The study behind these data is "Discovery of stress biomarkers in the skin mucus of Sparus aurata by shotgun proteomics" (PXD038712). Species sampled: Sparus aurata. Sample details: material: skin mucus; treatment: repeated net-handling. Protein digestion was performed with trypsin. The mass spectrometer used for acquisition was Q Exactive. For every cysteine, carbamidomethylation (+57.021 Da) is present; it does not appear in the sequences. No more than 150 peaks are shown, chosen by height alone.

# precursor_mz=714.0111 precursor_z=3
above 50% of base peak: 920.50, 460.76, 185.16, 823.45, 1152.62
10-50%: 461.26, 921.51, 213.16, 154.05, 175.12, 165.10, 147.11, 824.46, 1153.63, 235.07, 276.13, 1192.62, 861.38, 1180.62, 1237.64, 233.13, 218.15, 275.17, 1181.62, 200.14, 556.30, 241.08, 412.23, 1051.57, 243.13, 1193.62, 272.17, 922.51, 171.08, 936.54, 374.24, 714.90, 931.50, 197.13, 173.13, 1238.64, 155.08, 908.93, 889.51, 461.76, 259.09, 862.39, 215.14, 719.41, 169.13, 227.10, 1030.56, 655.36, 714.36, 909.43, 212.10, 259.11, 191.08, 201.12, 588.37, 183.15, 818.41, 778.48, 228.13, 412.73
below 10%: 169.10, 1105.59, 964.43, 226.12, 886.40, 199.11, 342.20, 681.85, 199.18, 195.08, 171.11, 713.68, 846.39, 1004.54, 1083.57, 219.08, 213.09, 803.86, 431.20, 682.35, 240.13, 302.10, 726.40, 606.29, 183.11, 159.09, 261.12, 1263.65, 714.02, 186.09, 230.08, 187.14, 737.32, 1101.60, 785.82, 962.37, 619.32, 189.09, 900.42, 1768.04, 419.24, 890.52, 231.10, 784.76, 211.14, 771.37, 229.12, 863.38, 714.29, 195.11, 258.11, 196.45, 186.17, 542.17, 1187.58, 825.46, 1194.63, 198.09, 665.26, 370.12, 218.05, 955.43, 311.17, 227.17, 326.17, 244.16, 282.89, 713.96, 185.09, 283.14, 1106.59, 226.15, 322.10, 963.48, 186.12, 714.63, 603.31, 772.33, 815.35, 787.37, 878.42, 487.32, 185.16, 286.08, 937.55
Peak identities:
mz,ion
175.12,y(1) +R
272.17,y(2) +P
419.24,y(3) +F
556.30,y(4) +H
655.36,y(5) +V
726.40,y(6) +A
823.45,y(7) +P
412.23,y(7) 2+
920.50,y(8) +P
460.76,y(8) 2+
1083.57,y(9) +Y
1180.62,y(10) +P
1237.64,y(11) +G
619.32,y(11) 2+
964.43,y(17) 2+
213.16,b(2) +VL
342.20,b(3) +E
772.33,b(7)
955.43,y(17)-H2O 2+
185.16,a(2)
302.10,internal-EGD
186.17,a(2) 13C
412.73,y(7) 2+ 13C
461.26,y(8) 2+ 13C
461.76,y(8) 2+ 13C2
824.46,y(7) 13C
825.46,y(7) 13C2
921.51,y(8) 13C
922.51,y(8) 13C2
1181.62,y(10) 13C
1238.64,y(11) 13C
Peptide: VLEEEGDMGPYPPAVHFPR
Confidence: confident
Mods: none
Formula: C97H142N24O29S
Mass error: +0.9 ppm
Share of listed intensity explained: 37%
Source protein: Protein phosphatase 1, regulatory subunit 13 like (ppp1r13l, A0A671XLK4)
Residues: 379-397
Order not shown by the fragments: V1-L2, E4-D7